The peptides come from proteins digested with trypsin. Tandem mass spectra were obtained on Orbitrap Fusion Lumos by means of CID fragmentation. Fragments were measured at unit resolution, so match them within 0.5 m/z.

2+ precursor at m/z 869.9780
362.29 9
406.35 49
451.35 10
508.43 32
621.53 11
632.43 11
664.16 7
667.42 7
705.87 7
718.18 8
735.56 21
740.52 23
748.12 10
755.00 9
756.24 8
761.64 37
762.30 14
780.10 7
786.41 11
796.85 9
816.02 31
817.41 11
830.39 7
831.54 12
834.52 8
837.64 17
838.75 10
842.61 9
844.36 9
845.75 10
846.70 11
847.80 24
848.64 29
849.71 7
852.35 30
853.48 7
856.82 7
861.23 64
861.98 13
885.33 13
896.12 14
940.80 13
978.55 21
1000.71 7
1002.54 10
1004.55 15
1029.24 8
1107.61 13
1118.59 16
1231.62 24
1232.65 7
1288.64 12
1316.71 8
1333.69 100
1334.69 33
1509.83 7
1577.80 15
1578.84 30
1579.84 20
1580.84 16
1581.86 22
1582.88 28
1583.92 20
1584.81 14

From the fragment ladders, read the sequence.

Precursor m/z 869.9780, charge 2+, neutral mass 1737.941 Da.

y ions: C-terminus first, starting mass water plus a proton (19.018):
y1 451.35: +432.33 = K(+304.21)
y2 508.43: +57.08 = G
y3 621.53: +113.10 = L/I
y4 735.56: +114.03 = N
y6 978.55: +242.99 = possibly D + Q, or E + N, or G + W, or R + S
y7 1107.61: +129.06 = E
y9 1333.69: +226.08 = possibly E + P, or L/I + L/I
Delta mass, final y ion to intact peptide (MH+): 405.26 = T with the terminal +304.21

Start at 1.007 (a proton) and follow the b series from the N-terminus:
b1 406.35: +405.34 = T with the terminal +304.21
b3 632.43: +226.08 = possibly E + P, or L/I + L/I
b4 761.64: +129.21 = E
b6 1004.55: +242.91 = possibly D + Q, or E + N, or G + W, or R + S
b7 1118.59: +114.04 = N
b8 1231.62: +113.03 = L/I
b9 1288.64: +57.02 = G
End of the b ladder to MH+ - H2O: 432.30 = K(+304.21)

The steps fix [TMTpro]-T[226.08]E[242.91]NLGK[TMTpro], where a mass stands for residues that they leave open. L stands for leucine or isoleucine, which have the same mass.

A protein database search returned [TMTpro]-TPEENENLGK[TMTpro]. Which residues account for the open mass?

PE weighs 226.095, for the gap of 226.08.
NE weighs 243.086, for the gap of 242.91.
Peptide mass: 1737.939 Da (calculated).

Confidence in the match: 0.99
Interpreted peaks: 451.35 = y1 +K[TMTpro] | 508.43 = y2 +G | 621.53 = y3 +L | 735.56 = y4 +N | 978.55 = y6 +NE | 1107.61 = y7 +E | 1333.69 = y9 +PE | 667.42 = y9++ | 406.35 = b1 +[TMTpro]-T | 632.43 = b3 +PE | 761.64 = b4 +E | 1004.55 = b6 +NE | 1118.59 = b7 +N | 1231.62 = b8 +L | 1288.64 = b9 +G | 1316.71 = y9-NH3 | 861.23 = prec-H2O++ | 1232.65 = b8 13C | 1334.69 = y9 13C